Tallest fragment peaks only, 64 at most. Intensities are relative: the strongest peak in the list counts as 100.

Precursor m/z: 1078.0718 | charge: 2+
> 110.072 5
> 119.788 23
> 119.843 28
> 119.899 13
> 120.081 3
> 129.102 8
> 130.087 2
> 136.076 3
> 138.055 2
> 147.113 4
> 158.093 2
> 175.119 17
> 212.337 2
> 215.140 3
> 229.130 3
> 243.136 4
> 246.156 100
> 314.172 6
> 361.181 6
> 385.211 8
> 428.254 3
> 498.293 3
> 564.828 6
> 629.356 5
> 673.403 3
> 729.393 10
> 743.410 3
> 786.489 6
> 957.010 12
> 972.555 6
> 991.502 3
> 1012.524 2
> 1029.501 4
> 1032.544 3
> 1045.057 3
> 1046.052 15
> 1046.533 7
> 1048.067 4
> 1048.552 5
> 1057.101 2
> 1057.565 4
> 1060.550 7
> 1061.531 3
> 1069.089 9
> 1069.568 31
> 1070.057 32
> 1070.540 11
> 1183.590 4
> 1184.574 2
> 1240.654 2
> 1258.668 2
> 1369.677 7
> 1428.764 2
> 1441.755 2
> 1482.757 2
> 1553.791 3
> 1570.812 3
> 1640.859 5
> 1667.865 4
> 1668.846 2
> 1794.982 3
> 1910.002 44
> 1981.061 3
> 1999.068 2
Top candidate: LEAAIAEAEERGELALKDAR (confident, 99%)
Calculated mass: 2154.1281 Da
Error: +0.5 ppm
Protein's organism: Homo sapiens
Precursor neutral mass: 2154.129 Da
Order not shown by the fragments: L1-E2, A6-E7, A8-E9, G12-E13, L16-K17
Peak annotations:
> 110.072 5 = ?
> 119.788 23 = ?
> 119.843 28 = ?
> 119.899 13 = ?
> 120.081 3 = ?
> 129.102 8 = ?
> 130.087 2 = ?
> 136.076 3 = ?
> 138.055 2 = ?
> 147.113 4 = ?
> 158.093 2 = y(1)-NH3+
> 175.119 17 = y(1)+
> 212.337 2 = ?
> 215.140 3 = a(2)+
> 229.130 3 = y(2)-NH3+
> 243.136 4 = b(2)+
> 246.156 100 = y(2)+
> 314.172 6 = b(3)+
> 361.181 6 = y(3)+
> 385.211 8 = b(4)+
> 428.254 3 = internal ALKD
> 498.293 3 = b(5)+
> 564.828 6 = y(10)++
> 629.356 5 = y(11)++
> 673.403 3 = y(6)+
> 729.393 10 = y(13)++
> 743.410 3 = ?
> 786.489 6 = y(7)+
> 957.010 12 = y(18)++
> 972.555 6 = y(9)+
> 991.502 3 = ?
> 1012.524 2 = y(19)-H2O++
> 1029.501 4 = ?
> 1032.544 3 = ?
> 1045.057 3 = ?
> 1046.052 15 = ?
> 1046.533 7 = ?
> 1048.067 4 = ?
> 1048.552 5 = ?
> 1057.101 2 = ?
> 1057.565 4 = ?
> 1060.550 7 = ?
> 1061.531 3 = ?
> 1069.089 9 = prec-H2O++
> 1069.568 31 = prec-NH3++
> 1070.057 32 = ?
> 1070.540 11 = ?
> 1183.590 4 = b(11)+
> 1184.574 2 = ?
> 1240.654 2 = y(11)-NH3+
> 1258.668 2 = ?
> 1369.677 7 = b(13)+
> 1428.764 2 = ?
> 1441.755 2 = ?
> 1482.757 2 = b(14)+
> 1553.791 3 = b(15)+
> 1570.812 3 = ?
> 1640.859 5 = y(15)-NH3+
> 1667.865 4 = ?
> 1668.846 2 = ?
> 1794.982 3 = b(17)+
> 1910.002 44 = b(18)+
> 1981.061 3 = b(19)+
> 1999.068 2 = ?

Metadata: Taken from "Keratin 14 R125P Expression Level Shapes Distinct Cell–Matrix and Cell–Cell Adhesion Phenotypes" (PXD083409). The sample under study is from Homo sapiens. Recorded for this sample: material: integrin adhesion complexes from keratinocytes; time: 72 h culture; extract: DTBP-crosslinked integrin adhesion complex isolation, in-gel trypsin digestion. Peptides were generated by digestion with trypsin. Mass spectrometer used: Q Exactive HF.